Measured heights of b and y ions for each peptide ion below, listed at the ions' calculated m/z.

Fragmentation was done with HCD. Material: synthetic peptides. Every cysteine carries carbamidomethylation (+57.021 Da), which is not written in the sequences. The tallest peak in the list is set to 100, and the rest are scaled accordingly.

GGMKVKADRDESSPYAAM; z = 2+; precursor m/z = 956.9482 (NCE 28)
374.19 6 (b4)
473.25 22 (b5)
552.25 19 (y5)
639.28 6 (y6)
681.33 11 (b13^2)
729.85 10 (b14^2)
811.39 33 (b15^2)
846.90 99 (b16^2)
882.42 100 (b17^2)
1058.54 9 (b10)
1126.48 6 (y10)
1187.58 9 (b11)
1312.55 8 (y12)
1361.65 17 (b13)
1440.64 10 (y13)

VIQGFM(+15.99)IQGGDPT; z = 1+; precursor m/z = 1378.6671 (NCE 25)
213.16 1 (b2)
217.12 1 (y2)
341.22 1 (b3)
398.24 1 (b4)
446.19 1 (y5)
545.31 5 (b5)
574.25 12 (y6)
687.33 11 (y7)
692.34 25 (b6)
805.43 43 (b7)
834.37 10 (y8)
933.49 44 (b8)
981.43 3 (y9)
990.51 14 (b9)
1038.46 10 (y10)
1047.53 11 (b10)
1162.56 100 (b11)
1166.51 14 (y11)
1259.61 2 (b12)
1279.60 1 (y12)

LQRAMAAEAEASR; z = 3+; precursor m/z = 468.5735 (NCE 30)
167.10 1 (y3^2)
175.12 15 (y1)
199.63 1 (b3^2)
231.62 1 (y4^2)
235.15 3 (b4^2)
242.15 3 (b2)
262.15 18 (y2)
267.14 5 (y5^2)
300.67 5 (b5^2)
331.66 1 (y6^2)
333.19 61 (y3)
336.19 9 (b6^2)
367.18 1 (y7^2)
371.71 4 (b7^2)
398.25 5 (b3)
436.23 8 (b8^2)
462.23 67 (y4)
469.29 11 (b4)
471.74 1 (b9^2)
533.27 100 (y5)
581.79 9 (y11^2)
600.33 19 (b5)
645.81 16 (y12^2)
662.31 46 (y6)
671.37 42 (b6)
733.35 17 (y7)
742.40 41 (b7)
804.38 7 (y8)
871.45 21 (b8)
942.48 4 (b9)

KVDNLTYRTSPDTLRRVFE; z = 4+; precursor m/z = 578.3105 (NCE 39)
148.06 12 (y1)
228.17 2 (b2)
295.13 8 (y2)
343.20 2 (b3)
353.70 1 (y5^2)
410.25 3 (y6^2)
457.24 1 (b4)
460.77 100 (y7^2)
495.77 1 (b8^2)
518.28 2 (y8^2)
546.30 1 (b9^2)
547.29 2 (y13^3)
550.30 5 (y4)
566.81 5 (y9^2)
580.97 5 (y14^3)
587.65 1 (b15^3)
610.33 5 (y10^2)
618.67 4 (y15^3)
656.68 46 (y16^3)
660.85 10 (y11^2)
671.37 3 (b6)
695.02 61 (y17^3)
695.85 3 (b12^2)
728.05 73 (y18^3)
738.90 2 (y12^2)
746.38 1 (b13^2)
802.92 2 (b14^2)
870.96 1 (y14^2)
920.53 2 (y7)

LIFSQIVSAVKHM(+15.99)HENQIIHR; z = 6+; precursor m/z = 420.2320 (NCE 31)
156.59 2 (y2^2)
175.12 73 (y1)
227.18 61 (b2)
312.18 63 (y2)
374.24 23 (b3)
425.26 100 (y3)
461.28 12 (b4)
486.92 6 (y11^3)
519.94 15 (y12^3)
523.78 10 (y8^2)
538.35 32 (y4)
543.62 15 (y13^3)
572.63 39 (y14^3)
589.33 11 (b5)
597.30 5 (y9^2)
665.83 18 (y10^2)
666.40 8 (y5)
729.87 14 (y11^2)
779.41 9 (y12^2)
780.45 26 (y6)
814.93 5 (y13^2)
909.49 13 (y7)
1046.55 15 (y8)
1046.55 15 (b18^2)